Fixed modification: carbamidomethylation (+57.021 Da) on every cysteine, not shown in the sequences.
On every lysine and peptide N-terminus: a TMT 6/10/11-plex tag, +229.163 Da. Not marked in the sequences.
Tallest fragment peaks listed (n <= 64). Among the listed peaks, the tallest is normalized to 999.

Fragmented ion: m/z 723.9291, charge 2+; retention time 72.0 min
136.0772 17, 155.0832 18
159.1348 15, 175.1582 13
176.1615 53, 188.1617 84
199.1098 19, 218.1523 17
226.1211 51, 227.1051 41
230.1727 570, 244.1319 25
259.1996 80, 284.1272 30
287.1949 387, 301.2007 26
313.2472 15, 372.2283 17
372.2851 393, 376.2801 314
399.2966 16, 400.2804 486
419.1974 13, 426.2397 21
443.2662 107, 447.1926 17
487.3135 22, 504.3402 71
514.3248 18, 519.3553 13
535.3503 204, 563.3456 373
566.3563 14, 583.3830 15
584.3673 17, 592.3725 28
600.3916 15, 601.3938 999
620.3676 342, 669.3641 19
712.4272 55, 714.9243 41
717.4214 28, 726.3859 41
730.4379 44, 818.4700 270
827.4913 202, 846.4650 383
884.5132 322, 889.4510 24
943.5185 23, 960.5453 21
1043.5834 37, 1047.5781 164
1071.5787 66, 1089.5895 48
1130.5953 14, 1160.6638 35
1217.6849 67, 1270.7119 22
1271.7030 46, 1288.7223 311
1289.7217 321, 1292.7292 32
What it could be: {"GLYGPEPQK": "99%"}
Theoretical neutral mass: 1445.8284 Da; Precursor mass error: +10.5 ppm; Intensity explained: 81%; Bonds covered: 8 of 8; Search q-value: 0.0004; From protein: 3-chloro-4-hydroxyphenylacetate reductive dehalogenase (cprA, P81594); Residues: 105-113; Organism: Desulfitobacterium hafniense; Residues whose order the peaks leave open: none
What each peak is: y1 at 376.2801, y2 at 504.3402, y3 at 601.3938, y4 at 730.4379, y5 at 827.4913, y6 at 884.5132, y7 at 1047.5781, y8 at 1160.6638, b1 at 287.1949, b2 at 400.2804, b3 at 563.3456, b4 at 620.3676, b5 at 717.4214, b6 at 846.4650, b7 at 943.5185, b8 at 1071.5787, y2-NH3 at 487.3135, y3-H2O at 583.3830, y3-NH3 at 584.3673, y4-H2O at 712.4272, a1 at 259.1996, a2 at 372.2851, a3 at 535.3503, a4 at 592.3725, a6 at 818.4700, a8 at 1043.5834, precursor-H2O(2+) at 714.9243, internal-GP at 155.0832, internal-PE-CO at 199.1098, internal-PQ at 226.1211, internal-PE at 227.1051, internal-GPE at 284.1272, internal-YGPE at 447.1926, immonium Y at 136.0772, intact tag at 230.1727

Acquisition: Material from Desulfitobacterium hafniense DCB-2 was analysed. Experimental condition: strain: DCB-2; material: cells; extract: OFF-Gel peptide fraction; fraction: 04. The digest was prepared with trypsin. Acquired on Orbitrap Fusion Lumos with HCD.